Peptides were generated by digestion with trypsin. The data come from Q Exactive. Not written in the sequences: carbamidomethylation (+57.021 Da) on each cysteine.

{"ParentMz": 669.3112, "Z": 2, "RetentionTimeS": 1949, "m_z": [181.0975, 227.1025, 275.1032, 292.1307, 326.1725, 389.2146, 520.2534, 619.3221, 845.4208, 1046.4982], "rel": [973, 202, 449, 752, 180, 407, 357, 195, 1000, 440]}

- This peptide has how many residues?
  Its length is 11 residues.

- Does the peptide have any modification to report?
  No reportable modification.

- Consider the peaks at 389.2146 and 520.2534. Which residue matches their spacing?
  Peak-to-peak difference 131.0388; matches methionine (M), residue mass 131.0405.

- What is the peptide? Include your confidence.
  YQSNPEVMNQK (99%)

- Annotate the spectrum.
  int(PE) (227.1025), b2-NH3 (275.1032), b2 (292.1307), int(PEV) (326.1725), y3 (389.2146), y4 (520.2534), y5 (619.3221), y7 (845.4208), y9 (1046.4982)

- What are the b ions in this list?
  b2.